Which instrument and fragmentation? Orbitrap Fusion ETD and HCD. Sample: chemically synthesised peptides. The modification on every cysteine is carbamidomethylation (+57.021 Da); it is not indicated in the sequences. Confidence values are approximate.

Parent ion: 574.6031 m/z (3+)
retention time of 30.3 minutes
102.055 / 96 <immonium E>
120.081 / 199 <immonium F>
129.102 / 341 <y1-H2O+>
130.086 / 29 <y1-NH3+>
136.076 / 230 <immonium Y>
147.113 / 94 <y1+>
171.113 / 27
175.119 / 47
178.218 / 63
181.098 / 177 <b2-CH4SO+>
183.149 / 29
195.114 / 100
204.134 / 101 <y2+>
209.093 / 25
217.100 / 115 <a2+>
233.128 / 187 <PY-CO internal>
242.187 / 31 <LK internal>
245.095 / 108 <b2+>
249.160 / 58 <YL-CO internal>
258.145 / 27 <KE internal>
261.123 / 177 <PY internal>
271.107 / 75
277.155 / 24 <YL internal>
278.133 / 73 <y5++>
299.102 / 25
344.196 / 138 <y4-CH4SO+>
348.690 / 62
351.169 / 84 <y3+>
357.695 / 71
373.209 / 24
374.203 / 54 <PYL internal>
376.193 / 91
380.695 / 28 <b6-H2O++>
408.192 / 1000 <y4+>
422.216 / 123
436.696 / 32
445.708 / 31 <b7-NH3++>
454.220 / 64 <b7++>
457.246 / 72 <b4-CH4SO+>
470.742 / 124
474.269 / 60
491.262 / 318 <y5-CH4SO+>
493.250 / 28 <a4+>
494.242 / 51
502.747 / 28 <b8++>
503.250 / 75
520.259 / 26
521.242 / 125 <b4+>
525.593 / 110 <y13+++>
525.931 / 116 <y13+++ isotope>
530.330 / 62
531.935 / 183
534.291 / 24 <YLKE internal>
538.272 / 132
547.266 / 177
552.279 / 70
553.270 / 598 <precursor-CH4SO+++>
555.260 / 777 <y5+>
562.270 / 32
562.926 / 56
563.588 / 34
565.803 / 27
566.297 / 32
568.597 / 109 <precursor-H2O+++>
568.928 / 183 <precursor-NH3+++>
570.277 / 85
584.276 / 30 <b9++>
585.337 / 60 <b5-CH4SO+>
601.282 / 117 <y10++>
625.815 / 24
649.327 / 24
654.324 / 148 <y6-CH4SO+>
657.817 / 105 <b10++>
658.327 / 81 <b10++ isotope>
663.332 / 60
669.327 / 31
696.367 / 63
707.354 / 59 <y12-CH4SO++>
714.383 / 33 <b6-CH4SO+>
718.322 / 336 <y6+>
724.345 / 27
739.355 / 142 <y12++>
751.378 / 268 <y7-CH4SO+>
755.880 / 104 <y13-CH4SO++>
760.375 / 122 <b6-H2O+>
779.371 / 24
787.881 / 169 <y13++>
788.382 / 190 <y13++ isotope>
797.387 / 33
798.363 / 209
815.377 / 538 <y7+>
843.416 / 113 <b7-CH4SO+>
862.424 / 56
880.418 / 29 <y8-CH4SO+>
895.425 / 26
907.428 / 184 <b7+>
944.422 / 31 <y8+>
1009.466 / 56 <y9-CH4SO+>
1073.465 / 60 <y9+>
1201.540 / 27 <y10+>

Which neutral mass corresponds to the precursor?
Take the m/z, subtract 1.00728, multiply what remains by 3, and you get 1720.787 Da.

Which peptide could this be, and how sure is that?
M[Oxidation]PYLKEEPYFGM[Oxidation]GK
Reliability: 99%